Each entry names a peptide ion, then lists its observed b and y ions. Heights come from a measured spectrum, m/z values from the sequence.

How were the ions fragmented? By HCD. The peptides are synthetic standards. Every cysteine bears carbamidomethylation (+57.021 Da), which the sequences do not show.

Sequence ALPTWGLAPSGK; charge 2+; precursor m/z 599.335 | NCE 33
147.11 4 y1
185.13 12 b2
204.13 8 y2
282.18 1 b3
291.17 6 y3
388.22 100 y4
408.22 3 y8(2+)
458.75 3 y9(2+)
459.26 39 y5
507.27 57 y10(2+)
572.34 14 y6
626.33 12 b6
629.36 70 y7
815.44 82 y8
916.49 38 y9
1013.54 25 y10

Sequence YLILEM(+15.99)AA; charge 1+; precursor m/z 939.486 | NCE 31
161.09 7 y2
277.15 100 b2
308.13 38 y3
390.24 65 b3
437.17 10 y4
503.32 10 b4
550.25 10 y5
632.37 9 b5
663.34 4 y6
779.40 4 b6

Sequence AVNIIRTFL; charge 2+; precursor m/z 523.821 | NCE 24
132.10 7 y1
171.11 35 b2
279.17 4 y2
285.16 33 b3
380.22 2 y3
384.74 3 b7(2+)
398.24 16 b4
438.77 14 y7(2+)
458.27 4 b8(2+)
488.30 3 y8(2+)
511.32 3 b5
536.32 19 y4
649.40 78 y5
667.42 6 b6
762.49 25 y6
768.47 10 b7
876.53 100 y7
915.54 11 b8